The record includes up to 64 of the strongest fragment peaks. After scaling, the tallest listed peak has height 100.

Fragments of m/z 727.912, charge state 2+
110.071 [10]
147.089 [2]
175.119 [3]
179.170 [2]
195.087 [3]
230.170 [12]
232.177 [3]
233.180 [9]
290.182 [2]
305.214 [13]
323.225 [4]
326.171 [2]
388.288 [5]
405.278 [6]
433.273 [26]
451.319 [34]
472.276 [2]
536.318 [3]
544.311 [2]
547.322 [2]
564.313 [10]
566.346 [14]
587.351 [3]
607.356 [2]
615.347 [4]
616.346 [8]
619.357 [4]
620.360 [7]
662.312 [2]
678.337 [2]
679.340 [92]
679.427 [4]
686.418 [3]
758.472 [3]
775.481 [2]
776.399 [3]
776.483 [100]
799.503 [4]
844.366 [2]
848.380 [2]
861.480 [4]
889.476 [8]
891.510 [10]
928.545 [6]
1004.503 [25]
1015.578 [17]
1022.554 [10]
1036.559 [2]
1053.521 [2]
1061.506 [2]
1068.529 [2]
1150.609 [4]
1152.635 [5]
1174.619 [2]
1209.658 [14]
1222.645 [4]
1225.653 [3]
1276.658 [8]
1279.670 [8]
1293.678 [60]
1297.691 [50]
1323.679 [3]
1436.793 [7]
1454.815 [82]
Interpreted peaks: 776.48 y4; 679.34 b3; 1454.82 prec; 451.32 y1; 433.27 b1; 1004.50 b6; 566.35 y2; 305.21 cleaved tag; 1022.55 y6; 891.51 y5; 564.31 b2; 889.48 b5; 405.28 a1; 861.48 a5; 679.43 y3; 536.32 a2; 776.40 b4; 758.47 y4-H2O; 662.31 b3-NH3; 326.17 internal-DPL
Proposed peptide: (+304.21)-QMDPLDK(+304.21)
Match confidence: high, 99%
Explained intensity: 60%
Bonds covered: 6 of 6
Protein match: Disks large-associated protein 1 (Dlgap1, P97836)
Residues: 916-922

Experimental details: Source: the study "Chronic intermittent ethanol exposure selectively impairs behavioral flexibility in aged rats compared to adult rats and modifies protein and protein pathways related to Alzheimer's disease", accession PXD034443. Species sampled: Rattus norvegicus. Sample conditions: material: hippocampus; time: aged (70 weeks old at start); tmt mix: ethanol gavage and water gavage rats; fraction: 23. Protein digestion was performed with trypsin. Tandem mass spectra were obtained on Q Exactive HF.